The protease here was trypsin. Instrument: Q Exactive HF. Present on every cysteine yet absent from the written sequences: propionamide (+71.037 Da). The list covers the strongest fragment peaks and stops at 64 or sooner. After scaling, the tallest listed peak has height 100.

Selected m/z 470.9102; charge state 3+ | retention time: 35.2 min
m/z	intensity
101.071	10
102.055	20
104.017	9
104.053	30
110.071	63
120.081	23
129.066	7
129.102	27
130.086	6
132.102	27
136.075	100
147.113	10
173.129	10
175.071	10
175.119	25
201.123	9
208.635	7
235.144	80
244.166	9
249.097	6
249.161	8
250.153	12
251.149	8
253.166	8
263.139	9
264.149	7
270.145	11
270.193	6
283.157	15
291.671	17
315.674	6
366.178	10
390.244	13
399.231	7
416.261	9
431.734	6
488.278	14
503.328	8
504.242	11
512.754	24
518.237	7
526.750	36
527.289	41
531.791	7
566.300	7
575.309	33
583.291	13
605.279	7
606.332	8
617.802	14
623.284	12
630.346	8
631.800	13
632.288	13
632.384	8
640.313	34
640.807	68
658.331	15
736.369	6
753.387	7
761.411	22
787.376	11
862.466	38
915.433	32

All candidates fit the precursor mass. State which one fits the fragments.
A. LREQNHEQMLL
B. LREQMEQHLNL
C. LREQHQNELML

Option B: LREQMEQHLNL.

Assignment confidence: 99%
Labelled peaks: Q immonium (101.071), E immonium (102.055), M immonium (104.053), H immonium (110.071), y1 (132.102), b2-NH3 (253.166), b4²⁺ (264.149), b2 (270.193), b3 (399.231), b8-NH3²⁺ (518.237), b8²⁺ (526.750), b4 (527.289), b9²⁺ (583.291), b10-NH3²⁺ (631.800), b10²⁺ (640.313), y10-NH3²⁺ (640.807), b5 (658.331), y6-NH3 (736.369), y6 (753.387), b6 (787.376), b7 (915.433)